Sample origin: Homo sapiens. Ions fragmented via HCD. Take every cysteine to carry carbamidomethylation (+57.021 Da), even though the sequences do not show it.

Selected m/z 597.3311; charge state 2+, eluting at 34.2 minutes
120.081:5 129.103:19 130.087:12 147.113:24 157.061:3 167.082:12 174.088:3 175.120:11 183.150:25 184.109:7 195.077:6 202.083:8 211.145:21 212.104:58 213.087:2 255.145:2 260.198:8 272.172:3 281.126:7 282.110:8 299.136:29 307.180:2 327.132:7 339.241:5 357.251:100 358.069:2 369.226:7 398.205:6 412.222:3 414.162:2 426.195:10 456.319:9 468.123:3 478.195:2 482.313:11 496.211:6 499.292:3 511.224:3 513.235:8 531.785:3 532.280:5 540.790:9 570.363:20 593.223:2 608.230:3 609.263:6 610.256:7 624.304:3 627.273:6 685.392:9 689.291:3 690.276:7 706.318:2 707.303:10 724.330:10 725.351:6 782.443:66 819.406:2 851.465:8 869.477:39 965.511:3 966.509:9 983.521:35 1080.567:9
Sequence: IPNSPDNVPLK
Probability correct: 99%
Formula: C53H88N14O17 | Mass error: +2.1 ppm | Share of listed intensity explained: 76% | Cleavages seen: 10 of 10 | Taxon: Homo sapiens | Observed mass: 1192.648 Da | Order taken from the database: none
Fragment matches: 147.113 (y1), 260.198 (y2), 357.251 (y3), 456.319 (y4), 570.363 (y5), 685.392 (y6), 782.443 (y7), 869.477 (y8), 983.521 (y9), 1080.567 (y10), 540.790 (y10²⁺), 211.145 (b2), 412.222 (b4), 624.304 (b6), 129.103 (y1-H2O), 130.087 (y1-NH3), 339.241 (y3-H2O), 851.465 (y8-H2O), 965.511 (y9-H2O), 531.785 (y10-H2O²⁺), 532.280 (y10-NH3²⁺), 307.180 (b3-H2O), 819.406 (b8-H2O), 183.150 (a2), 174.088 (int(NS-CO)), 184.109 (int(PN-CO)), 202.083 (int(NS)), 212.104 (int(PN)), 213.087 (int(PD)), 281.126 (int(PNS-H2O)), 299.136 (int(PNS)), 327.132 (int(PDN)), 414.162 (int(NSPD))